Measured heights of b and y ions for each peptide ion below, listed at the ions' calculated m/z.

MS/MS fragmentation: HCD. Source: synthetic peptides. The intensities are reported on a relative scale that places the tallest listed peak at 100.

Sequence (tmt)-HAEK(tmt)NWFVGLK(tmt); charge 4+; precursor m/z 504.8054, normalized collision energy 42
519.808 <100.00> "b(5)^2" / 546.381 <77.98> "y(3)"
376.276 <58.01> "y(1)" / 645.450 <28.00> "y(4)"
367.229 <25.00> "b(1)" / 346.875 <24.00> "b(5)^3"
462.787 <24.00> "b(4)^2" / 612.848 <21.00> "b(6)^2"
489.360 <14.00> "y(2)" / 308.860 <12.00> "b(4)^3"
284.158 <10.00> "b(3)^2" / 408.901 <9.00> "b(6)^3"
438.266 <9.00> "b(2)" / 567.309 <6.00> "b(3)"
184.118 <5.00> "b(1)^2" / 686.382 <5.00> "b(7)^2"
219.637 <3.00> "b(2)^2" / 792.518 <2.00> "y(5)"
735.917 <1.00> "b(8)^2"

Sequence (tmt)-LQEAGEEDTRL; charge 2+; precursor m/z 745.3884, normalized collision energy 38
389.251 <100.00> "y(3)" / 1101.526 <52.98> "b(8)"
343.254 <20.00> "b(1)" / 600.355 <20.00> "b(3)"
471.313 <13.00> "b(2)" / 857.457 <12.00> "b(6)"
671.393 <11.00> "b(4)" / 679.841 <10.00> "b(10)^2"
890.421 <10.00> "y(8)" / 728.414 <9.00> "b(5)"
1147.523 <9.00> "y(10)" / 986.499 <6.00> "b(7)"
633.320 <5.00> "y(5)" / 504.278 <4.00> "y(4)"
819.384 <4.00> "y(7)" / 1019.464 <4.00> "y(9)"
1202.574 <3.00> "b(9)" / 132.102 <2.00> "y(1)"
288.203 <2.00> "y(2)"

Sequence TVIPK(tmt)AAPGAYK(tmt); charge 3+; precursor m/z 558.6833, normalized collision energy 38
764.450 <100.00> "y(5)" / 680.921 <62.01> "y(9)^2"
201.123 <52.00> "b(2)" / 376.276 <35.01> "y(1)"
667.398 <33.01> "y(4)" / 539.339 <21.00> "y(2)"
382.729 <20.00> "y(5)^2" / 610.376 <13.00> "y(3)"
737.463 <10.00> "y(10)^2" / 314.207 <7.00> "b(3)"
835.488 <5.00> "y(6)" / 632.395 <4.00> "y(8)^2"
910.592 <4.00> "b(7)" / 839.555 <3.00> "b(6)"
906.525 <2.00> "y(7)"

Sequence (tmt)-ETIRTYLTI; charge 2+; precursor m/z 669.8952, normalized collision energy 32
604.348 <100.00> "b(8)^2" / 233.150 <61.28> "y(2)"
553.824 <54.83> "b(7)^2" / 359.213 <35.47> "b(1)"
365.226 <25.81> "b(4)^2" / 497.282 <25.81> "b(6)^2"
980.578 <25.81> "y(8)" / 415.750 <19.36> "b(5)^2"
573.345 <12.90> "b(3)" / 460.260 <9.68> "b(2)"
1106.641 <9.68> "b(7)" / 132.102 <6.45> "y(1)"
766.446 <6.45> "y(6)" / 879.530 <6.45> "y(7)"
729.446 <3.23> "b(4)" / 993.557 <3.23> "b(6)"

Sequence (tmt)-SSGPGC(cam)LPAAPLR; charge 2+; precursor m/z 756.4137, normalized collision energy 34
888.445 <100.00> "b(7)" / 175.119 <96.92> "y(1)"
624.383 <95.90> "y(6)" / 775.361 <83.50> "b(6)"
317.202 <73.19> "b(1)" / 1127.572 <54.64> "b(10)"
404.234 <53.61> "b(2)" / 461.256 <53.61> "b(3)"
1195.625 <50.54> "y(12)" / 385.256 <47.41> "y(3)"
1108.593 <40.21> "y(11)" / 1051.572 <37.11> "y(10)"
1056.535 <35.06> "b(9)" / 737.467 <25.78> "y(7)"
456.293 <22.68> "y(4)" / 615.330 <16.49> "b(5)"
369.237 <12.37> "y(7)^2" / 1337.708 <11.34> "b(12)"
527.330 <10.31> "y(5)" / 954.519 <9.28> "y(9)"
288.203 <4.12> "y(2)" / 526.289 <4.12> "y(10)^2"
558.308 <3.09> "b(4)"

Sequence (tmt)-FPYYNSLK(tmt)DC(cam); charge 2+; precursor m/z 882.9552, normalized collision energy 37
377.239 <100.00> "b(1)" / 1388.672 <36.01> "y(9)"
651.333 <25.00> "y(3)" / 851.449 <21.00> "y(5)"
793.935 <18.99> "b(9)^2" / 1128.556 <17.00> "y(7)"
764.417 <13.00> "y(4)" / 965.492 <13.00> "y(6)"
637.355 <12.00> "b(3)" / 474.291 <10.00> "b(2)"
736.421 <9.00> "b(8)^2" / 800.418 <7.00> "b(4)"
914.461 <7.00> "b(5)" / 1291.619 <7.00> "y(8)"
1001.493 <5.00> "b(6)" / 1114.577 <5.00> "b(7)"

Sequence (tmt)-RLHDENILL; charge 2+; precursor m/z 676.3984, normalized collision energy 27
610.851 <100.00> "b(8)^2" / 554.309 <68.02> "b(7)^2"
497.767 <20.00> "b(6)^2" / 376.224 <12.00> "b(4)^2"
440.746 <7.00> "b(5)^2" / 245.186 <5.00> "y(2)"
751.441 <5.00> "b(4)" / 636.414 <3.00> "b(3)"
1107.611 <3.00> "b(7)" / 386.271 <1.00> "b(1)"
499.355 <1.00> "b(2)" / 601.356 <1.00> "y(5)"
880.484 <1.00> "b(5)" / 994.527 <1.00> "b(6)"